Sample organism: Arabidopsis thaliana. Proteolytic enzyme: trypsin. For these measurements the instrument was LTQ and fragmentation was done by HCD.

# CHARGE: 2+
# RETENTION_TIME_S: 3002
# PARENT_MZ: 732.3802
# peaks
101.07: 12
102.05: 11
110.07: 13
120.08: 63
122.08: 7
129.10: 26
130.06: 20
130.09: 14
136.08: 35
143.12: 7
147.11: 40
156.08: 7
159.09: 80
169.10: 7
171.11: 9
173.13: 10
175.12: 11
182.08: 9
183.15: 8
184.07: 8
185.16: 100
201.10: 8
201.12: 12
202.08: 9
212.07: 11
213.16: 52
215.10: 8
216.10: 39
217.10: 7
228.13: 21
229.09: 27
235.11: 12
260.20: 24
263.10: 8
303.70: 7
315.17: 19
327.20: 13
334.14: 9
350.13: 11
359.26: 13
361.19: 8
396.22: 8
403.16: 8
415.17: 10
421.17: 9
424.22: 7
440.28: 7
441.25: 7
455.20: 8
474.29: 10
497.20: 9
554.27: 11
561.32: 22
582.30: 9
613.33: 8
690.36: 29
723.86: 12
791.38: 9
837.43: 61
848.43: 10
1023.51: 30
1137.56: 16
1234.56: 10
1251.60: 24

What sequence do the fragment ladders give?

Precursor record: m/z 732.3802 | charge 2+ | neutral mass 1462.746 Da.

y series | from C-terminus | start H2O + H+ (19.018):
y1 147.11: +128.09 = K
y2 260.20: +113.09 = L/I
y3 359.26: +99.06 = V
y4 474.29: +115.03 = D
y5 561.32: +87.03 = S
y6 690.36: +129.04 = E
y7 837.43: +147.07 = F
y8 1023.51: +186.08 = W
y9 1137.56: +114.05 = N
y10 1251.60: +114.04 = N
Subtracting the last y ion from MH+: 212.15 = a gap that may be L/I + V (this step gives no order)

Stepping through the b ions from the N-terminus, beginning from a proton (1.007):
b2 213.16: +212.15 = a gap that may be L/I + V (this step gives no order)
b3 327.20: +114.04 = N
b4 441.25: +114.05 = N

Sequence with mass gaps: [212.15 Da]NNWFESDVLK. Any L could be I.

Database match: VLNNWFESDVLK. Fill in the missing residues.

- VL: calculated 212.152, observed 212.15
The whole peptide comes to 1462.746 Da, against 1462.746 measured.

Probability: 0.99
Assigned peaks:
- y1, 147.11
- y2, 260.20
- y3, 359.26
- y4, 474.29
- y5, 561.32
- y6, 690.36
- y7, 837.43
- y8, 1023.51
- y9, 1137.56
- y10, 1251.60
- b2, 213.16
- b3, 327.20
- b4, 441.25
- y1-H2O, 129.10
- y1-NH3, 130.09
- y10-NH3, 1234.56
- b4-NH3, 424.22
- a2, 185.16
- parent-NH3++, 723.86
- NN-CO internal, 201.10
- DV internal, 215.10
- LN internal, 228.13
- NN internal, 229.09
- Imm-E, 102.05
- Imm-F, 120.08
- Imm-W, 159.09